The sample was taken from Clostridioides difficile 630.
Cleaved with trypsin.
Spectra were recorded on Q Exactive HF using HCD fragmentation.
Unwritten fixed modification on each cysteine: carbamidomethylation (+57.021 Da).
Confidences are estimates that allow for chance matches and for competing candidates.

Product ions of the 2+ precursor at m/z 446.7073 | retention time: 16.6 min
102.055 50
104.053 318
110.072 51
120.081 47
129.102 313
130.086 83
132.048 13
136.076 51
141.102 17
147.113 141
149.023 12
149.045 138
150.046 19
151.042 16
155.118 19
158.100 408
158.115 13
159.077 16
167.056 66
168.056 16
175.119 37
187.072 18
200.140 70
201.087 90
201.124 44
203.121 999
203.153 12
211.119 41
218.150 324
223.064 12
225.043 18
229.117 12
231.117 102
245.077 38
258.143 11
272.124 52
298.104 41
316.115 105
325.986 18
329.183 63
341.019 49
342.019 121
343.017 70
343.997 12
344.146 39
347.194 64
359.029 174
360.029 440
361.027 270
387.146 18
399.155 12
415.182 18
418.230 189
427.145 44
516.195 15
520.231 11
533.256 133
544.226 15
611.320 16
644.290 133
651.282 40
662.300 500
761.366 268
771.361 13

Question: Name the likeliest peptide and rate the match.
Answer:
  MVEDAEAK - 0.99

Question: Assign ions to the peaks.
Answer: {"imm(E)": 102.055, "imm(M)": 104.053, "y1-H2O": 129.102, "y1-NH3": 130.086, "y1": 147.113, "internal DA-CO": 159.077, "internal DA": 187.072, "y2-H2O": 200.140, "internal AE": 201.087, "y2-NH3": 201.124, "a2": 203.121, "y2": 218.150, "internal VE": 229.117, "b2": 231.117, "internal ED": 245.077, "internal AEA": 272.124, "internal EDA-H2O": 298.104, "internal EDA": 316.115, "y3-H2O": 329.183, "internal VED": 344.146, "y3": 347.194, "internal VEDA": 415.182, "y4": 418.230, "y5": 533.256, "y6-H2O": 644.290, "y6": 662.300, "y7": 761.366}